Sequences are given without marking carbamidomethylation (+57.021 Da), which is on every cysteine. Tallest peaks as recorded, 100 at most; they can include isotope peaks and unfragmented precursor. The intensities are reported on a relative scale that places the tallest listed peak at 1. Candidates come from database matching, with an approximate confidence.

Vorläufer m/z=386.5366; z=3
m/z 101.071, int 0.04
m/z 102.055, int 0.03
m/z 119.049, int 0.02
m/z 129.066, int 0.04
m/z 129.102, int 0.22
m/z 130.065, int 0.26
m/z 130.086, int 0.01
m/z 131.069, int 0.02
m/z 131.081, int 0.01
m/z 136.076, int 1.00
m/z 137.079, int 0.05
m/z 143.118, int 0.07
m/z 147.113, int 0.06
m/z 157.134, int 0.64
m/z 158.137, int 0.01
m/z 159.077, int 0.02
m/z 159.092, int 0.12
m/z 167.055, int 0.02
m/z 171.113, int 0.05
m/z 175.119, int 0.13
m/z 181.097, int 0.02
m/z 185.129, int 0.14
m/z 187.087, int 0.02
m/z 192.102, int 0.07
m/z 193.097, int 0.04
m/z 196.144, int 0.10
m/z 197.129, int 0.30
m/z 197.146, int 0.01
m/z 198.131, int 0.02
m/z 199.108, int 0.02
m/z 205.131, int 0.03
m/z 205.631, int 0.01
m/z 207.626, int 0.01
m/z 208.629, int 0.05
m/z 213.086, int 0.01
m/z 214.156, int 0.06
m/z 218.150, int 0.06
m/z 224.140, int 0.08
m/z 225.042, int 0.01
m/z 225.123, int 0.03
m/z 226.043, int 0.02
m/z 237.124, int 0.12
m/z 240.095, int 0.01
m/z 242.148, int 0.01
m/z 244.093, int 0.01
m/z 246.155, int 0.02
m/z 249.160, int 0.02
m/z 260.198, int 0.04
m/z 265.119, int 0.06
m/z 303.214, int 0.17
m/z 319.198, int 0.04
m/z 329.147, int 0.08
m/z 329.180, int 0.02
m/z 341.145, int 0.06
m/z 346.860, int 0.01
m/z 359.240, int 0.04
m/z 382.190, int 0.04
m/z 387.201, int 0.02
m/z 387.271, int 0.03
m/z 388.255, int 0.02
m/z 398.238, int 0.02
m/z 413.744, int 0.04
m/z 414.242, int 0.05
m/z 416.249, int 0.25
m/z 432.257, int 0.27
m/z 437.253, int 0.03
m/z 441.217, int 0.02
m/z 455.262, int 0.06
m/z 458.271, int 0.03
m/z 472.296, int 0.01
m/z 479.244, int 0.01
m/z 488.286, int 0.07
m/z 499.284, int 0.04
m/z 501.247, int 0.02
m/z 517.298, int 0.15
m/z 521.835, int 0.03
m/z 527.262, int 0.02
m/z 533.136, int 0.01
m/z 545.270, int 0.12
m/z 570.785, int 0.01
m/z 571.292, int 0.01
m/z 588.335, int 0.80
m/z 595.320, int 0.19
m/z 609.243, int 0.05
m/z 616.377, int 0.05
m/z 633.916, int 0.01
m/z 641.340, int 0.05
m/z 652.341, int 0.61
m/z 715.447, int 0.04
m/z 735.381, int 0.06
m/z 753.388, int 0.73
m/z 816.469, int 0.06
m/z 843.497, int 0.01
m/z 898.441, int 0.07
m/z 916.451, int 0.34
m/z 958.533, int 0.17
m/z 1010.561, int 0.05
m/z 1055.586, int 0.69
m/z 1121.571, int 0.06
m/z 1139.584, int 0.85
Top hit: QLYTGYEKR
P(correct): 0.99
Modifications: none; Formula: C52H80N14O16; Calculated mass: 1156.5877 Da; Mass error: +0.3 ppm; Intensity explained: 37%; Bonds covered: 7 of 8; Protein: Citrate synthase (gltA, P0ABH7); Location: 411-419; Measured neutral mass: 1156.588 Da
Peak identities: a1 101.07, imm E 102.06, imm Y 136.08, imm Y 13C 137.08, y1 175.12, y3-H2O++ 207.63, a2 214.16, b2-H2O 224.14, b2-NH3 225.12, b2 242.15, y2 303.21, y3-H2O 414.24, y3 432.26, b5-H2O 545.27, y4 595.32, y5 652.34, y6-H2O 735.38, y6 753.39, y7-H2O 898.44, y7 916.45

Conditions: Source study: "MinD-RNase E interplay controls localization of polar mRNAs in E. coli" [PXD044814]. In terms of species, the sample is from Escherichia coli. Experimental condition: strain: chi1488 (minicell-producing); material: minicells (cell poles); extract: anti-GFP pull-down of MS2-GFP-bound RNA, on-bead tryptic digest. Protease for the digest: trypsin. Instrument for these spectra: Q Exactive Plus. Charge deconvolution was applied to those fragments whose charge was readable.